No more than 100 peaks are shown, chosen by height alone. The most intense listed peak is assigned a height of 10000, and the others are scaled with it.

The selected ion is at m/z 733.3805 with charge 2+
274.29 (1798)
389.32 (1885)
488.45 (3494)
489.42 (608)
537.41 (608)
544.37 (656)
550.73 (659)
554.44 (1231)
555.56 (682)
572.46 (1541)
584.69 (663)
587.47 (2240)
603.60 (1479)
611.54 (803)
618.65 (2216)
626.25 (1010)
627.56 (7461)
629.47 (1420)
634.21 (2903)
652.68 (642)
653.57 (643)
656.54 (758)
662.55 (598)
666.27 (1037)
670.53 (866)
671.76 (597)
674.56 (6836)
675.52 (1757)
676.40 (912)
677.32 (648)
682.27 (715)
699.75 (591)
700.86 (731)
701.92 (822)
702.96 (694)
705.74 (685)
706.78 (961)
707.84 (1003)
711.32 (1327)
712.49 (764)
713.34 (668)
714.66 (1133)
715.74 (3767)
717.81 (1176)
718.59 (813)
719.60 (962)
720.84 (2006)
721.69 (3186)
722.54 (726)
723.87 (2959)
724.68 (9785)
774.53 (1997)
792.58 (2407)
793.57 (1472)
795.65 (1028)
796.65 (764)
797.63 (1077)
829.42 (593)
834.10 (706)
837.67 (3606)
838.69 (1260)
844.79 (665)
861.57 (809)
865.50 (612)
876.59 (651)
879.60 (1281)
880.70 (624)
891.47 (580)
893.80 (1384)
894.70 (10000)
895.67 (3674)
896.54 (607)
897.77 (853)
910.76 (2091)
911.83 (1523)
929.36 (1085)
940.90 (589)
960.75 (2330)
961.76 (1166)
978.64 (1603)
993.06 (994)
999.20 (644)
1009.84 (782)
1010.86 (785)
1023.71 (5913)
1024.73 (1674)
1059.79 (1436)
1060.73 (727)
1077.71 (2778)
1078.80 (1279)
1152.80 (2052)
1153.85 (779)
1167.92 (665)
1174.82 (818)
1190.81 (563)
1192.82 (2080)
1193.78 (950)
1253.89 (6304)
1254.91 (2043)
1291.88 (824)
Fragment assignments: y2 +VR (274.29); y3 +D (389.32); y4 +V (488.45); y5 +V (587.47); y6 +S (674.56); y7 +Y (837.67); y8 +G (894.70); y9 +E (1023.71); y10 +E (1152.80); y11 +T (1253.89); y11++ (627.56); b5 (572.46); b6 +G (629.47); b7 +Y (792.58); b8 +S (879.60); b9 +V (978.64); b10 +V (1077.71); b11 +D (1192.82); b12 +V (1291.88); y6-H2O (656.54); y8-H2O (876.59); b5-H2O (554.44); b6-H2O (611.54); b7-H2O (774.53); b8-H2O (861.57); b9-H2O (960.75); b10-H2O (1059.79); b11-H2O (1174.82); precursor-H2O++ (724.68); y4 13C (489.42); y6 13C (675.52); b7 13C (793.57); y7 13C (838.69); b8 13C (880.70); y8 13C (895.67); b9-H2O 13C (961.76); y9 13C (1024.73); b10 13C (1078.80); y10 13C (1153.85); b11 13C (1193.78); y11 13C (1254.91)
Best candidate: LVTEEGYSVVDVR
Reliability: 99%
Calculated mass: 1464.7460 Da
Share of listed intensity explained: 63%
Bonds covered: 11 of 12
Residues whose order the peaks leave open: L1-V2

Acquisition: Species sampled: Selaginella moellendorffii. Sample details: run type: fraction series; material: green tissue; extract: native protein extract, size exclusion chromatography; fraction: SEC fraction 20. Protease for the digest: trypsin. Note that the instrument was Orbitrap Fusion Lumos. Fragments were measured at unit resolution, so match them within 0.5 m/z.